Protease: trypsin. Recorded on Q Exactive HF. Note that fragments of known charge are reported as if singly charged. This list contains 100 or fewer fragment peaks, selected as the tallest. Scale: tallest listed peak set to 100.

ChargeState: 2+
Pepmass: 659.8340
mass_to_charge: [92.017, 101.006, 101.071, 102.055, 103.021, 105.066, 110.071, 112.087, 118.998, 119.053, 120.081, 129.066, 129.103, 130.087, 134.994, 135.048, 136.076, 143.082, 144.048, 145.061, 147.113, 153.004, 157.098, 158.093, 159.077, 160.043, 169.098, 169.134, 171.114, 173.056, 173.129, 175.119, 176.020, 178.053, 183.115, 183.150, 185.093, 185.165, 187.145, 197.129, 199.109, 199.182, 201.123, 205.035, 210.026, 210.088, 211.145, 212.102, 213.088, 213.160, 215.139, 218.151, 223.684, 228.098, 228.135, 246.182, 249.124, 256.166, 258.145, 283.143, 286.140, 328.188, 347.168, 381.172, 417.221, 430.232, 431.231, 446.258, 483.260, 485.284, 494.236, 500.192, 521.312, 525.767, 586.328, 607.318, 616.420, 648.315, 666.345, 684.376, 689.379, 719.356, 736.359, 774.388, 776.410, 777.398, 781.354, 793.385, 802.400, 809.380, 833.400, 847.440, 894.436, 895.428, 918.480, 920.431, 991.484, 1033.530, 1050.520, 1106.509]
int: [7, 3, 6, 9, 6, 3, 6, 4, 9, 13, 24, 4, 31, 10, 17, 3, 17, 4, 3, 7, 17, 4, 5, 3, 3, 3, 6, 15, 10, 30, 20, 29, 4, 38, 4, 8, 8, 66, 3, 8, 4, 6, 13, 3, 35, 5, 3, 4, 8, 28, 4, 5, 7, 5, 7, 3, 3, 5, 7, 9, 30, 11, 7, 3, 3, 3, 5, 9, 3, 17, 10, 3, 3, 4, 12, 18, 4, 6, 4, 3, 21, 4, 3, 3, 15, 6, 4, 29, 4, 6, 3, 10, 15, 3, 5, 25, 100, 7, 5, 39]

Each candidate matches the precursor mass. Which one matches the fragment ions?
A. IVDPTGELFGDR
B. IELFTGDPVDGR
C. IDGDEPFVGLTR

A. Count of matched b and y ions: 11 for A, 2 for B and 3 for C.

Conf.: confident, 99%
Matched peaks: Imm-E 102.055 | Imm-R-NH3 112.087 | Imm-F 120.081 | y1-NH3 158.093 | y1 175.119 | a2 185.165 | b2 213.160 | b3 328.188 | y3 347.168 | y4 494.236 | y5 607.318 | y6 736.359 | y7 793.385 | y8 894.436 | y9 991.484 | y10 1106.509